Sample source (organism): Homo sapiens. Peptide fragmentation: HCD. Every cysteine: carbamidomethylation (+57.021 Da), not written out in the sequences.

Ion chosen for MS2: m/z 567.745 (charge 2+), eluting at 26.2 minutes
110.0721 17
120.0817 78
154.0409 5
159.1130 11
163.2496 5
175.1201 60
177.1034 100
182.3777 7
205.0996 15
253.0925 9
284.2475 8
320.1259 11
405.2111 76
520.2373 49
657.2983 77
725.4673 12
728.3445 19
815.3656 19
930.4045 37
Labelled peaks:
y1: 175.12
y3: 405.21
y4: 520.24
y5: 657.30
y6: 728.34
y7: 815.37
y8: 930.40
b2: 205.10
b3: 320.13
a2: 177.10
int. HD: 253.09
imm. H: 110.07
imm. F: 120.08
Top hit: GFDSAHDTER
Match confidence: secure, 99%
Theoretical neutral mass: 1133.4738 Da
Cleavages seen: 7 of 9
From protein: Protein-glutamine gamma-glutamyltransferase 4 (TGM4, P49221)
Residues: 291-300
Observed mass: 1133.475 Da
Order not shown by the fragments: G1-F2, T8-E9